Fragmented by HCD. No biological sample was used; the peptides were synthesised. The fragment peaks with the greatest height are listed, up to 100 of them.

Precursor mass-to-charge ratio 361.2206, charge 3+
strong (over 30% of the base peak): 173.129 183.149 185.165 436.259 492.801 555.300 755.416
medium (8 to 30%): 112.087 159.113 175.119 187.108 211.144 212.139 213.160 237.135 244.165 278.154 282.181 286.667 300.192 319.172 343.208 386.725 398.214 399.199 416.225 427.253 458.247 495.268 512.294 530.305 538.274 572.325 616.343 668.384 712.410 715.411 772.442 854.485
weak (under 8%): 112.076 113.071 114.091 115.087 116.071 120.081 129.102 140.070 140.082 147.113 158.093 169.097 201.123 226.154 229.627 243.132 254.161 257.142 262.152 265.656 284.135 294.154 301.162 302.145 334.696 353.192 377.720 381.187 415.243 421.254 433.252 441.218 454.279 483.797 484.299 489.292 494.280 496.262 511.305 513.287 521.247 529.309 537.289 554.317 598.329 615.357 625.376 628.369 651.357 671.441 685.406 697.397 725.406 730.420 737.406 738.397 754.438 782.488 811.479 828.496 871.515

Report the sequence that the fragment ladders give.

Precursor m/z = 361.2206, charge = 3+, neutral mass = 1080.640 Da.

y series read C-terminus first; origin at water plus a proton (19.018):
y1 175.119: +156.101 = R
y2 262.152: +87.033 = S
y3 319.172: +57.020 = G
y5 572.325: +253.153 = perhaps P + R (order unknown)
y6 685.406: +113.081 = L/I
y7 772.442: +87.036 = S
y8 871.515: +99.073 = V
The last y ion falls 210.13 short of MH+, which corresponds to perhaps L/I + P (order unknown)

Sequence with mass gaps: <gap 210.13>VSL<gap 253.153>GSR. Mass does not tell L from I, so L stands for either.

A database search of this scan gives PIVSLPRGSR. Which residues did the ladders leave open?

210.13: PI, 210.137 by calculation
253.153: PR, 253.154 by calculation
Total: 1080.640 Da calculated, 1080.640 Da from the precursor.

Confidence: near certain
Interpreted peaks: imm. R-NH3 (112.09), y1-NH3 (158.09), internal VS-CO (159.11), internal VS-H2O (169.10), internal SL-CO (173.13), y1 (175.12), a2 (183.15), internal IV-CO (185.17), internal VS (187.11), internal SL (201.12), b2 (211.14), internal IV (213.16), y4-NH3^2 (229.63), internal PR (254.16), y2 (262.15), y5-NH3^2 (278.15), internal IVS-H2O (282.18), y5^2 (286.67), internal IVS (300.19), y3-H2O (301.16), y3-NH3 (302.15), y3 (319.17), y6-NH3^2 (334.70), y6^2 (343.21), y7-H2O^2 (377.72), y7^2 (386.73), internal PRGS (398.21), y8-H2O^2 (427.25), y8^2 (436.26), internal SLPR (454.28), y4-NH3 (458.25), y9-H2O^2 (483.80), y9-H2O^2 iso1 (484.30), y9^2 (492.80), y5-H2O (554.32), y5-NH3 (555.30), y5 (572.33), y6-NH3 (668.38), y6 (685.41), y7-H2O (754.44), y7-NH3 (755.42), y7 (772.44), y8-NH3 (854.49), y8 (871.52)